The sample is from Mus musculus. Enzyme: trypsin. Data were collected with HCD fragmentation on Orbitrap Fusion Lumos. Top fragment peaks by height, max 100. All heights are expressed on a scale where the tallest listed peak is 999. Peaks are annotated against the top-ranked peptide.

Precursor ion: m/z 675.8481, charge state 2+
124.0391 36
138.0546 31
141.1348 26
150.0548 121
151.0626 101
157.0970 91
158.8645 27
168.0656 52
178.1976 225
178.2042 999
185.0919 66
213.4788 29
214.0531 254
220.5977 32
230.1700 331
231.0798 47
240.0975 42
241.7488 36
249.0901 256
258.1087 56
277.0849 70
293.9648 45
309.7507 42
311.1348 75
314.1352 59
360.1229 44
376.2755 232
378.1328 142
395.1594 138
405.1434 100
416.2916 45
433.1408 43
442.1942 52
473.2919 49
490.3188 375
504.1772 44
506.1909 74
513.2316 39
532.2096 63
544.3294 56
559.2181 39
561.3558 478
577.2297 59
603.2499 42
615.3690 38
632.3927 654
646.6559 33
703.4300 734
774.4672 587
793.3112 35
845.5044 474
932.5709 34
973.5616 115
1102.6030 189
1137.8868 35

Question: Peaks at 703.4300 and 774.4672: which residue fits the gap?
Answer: The interval measures 71.0372 and matches alanine (A), residue mass 71.0371.

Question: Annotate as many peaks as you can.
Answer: 376.2755 is y1 +K[+229.1629], 490.3188 is y2 +N, 561.3558 is y3 +A, 632.3927 is y4 +A, 703.4300 is y5 +A, 774.4672 is y6 +A, 845.5044 is y7 +A, 973.5616 is y8 +Q, 1102.6030 is y9 +E, 249.0901 is b2 +TM[+15.9949], 378.1328 is b3 +E, 506.1909 is b4 +Q, 577.2297 is b5 +A, 473.2919 is y2-NH3, 544.3294 is y3-NH3, 615.3690 is y4-NH3, 185.0919 is b2-CH4SO, 231.0798 is b2-H2O, 314.1352 is b3-CH4SO, 360.1229 is b3-H2O, 442.1942 is b4-CH4SO, 513.2316 is b5-CH4SO, 559.2181 is b5-H2O, 240.0975 is int EQ-H2O, 258.1087 is int EQ, 277.0849 is int M[+15.9949]E, 405.1434 is int M[+15.9949]EQ, 230.1700 is whole tag

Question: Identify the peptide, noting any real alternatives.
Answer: TM[+15.9949]EQAAAAANK[+229.1629] (confidence 0.99)

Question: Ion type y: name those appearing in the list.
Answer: y1, y2, y3, y4, y5, y6, y7, y8 and y9.

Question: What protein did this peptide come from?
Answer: U2 small nuclear ribonucleoprotein B'' (Snrpb2, Q9CQI7), residues 112 to 122.

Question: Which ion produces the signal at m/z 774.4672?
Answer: The annotation at m/z 774.4672 is y6, which stands for the last 6 residues (AAAANK), charge 1+.

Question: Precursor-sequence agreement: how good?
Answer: m/z calculated: 675.8479. Resulting error: +0.3 ppm.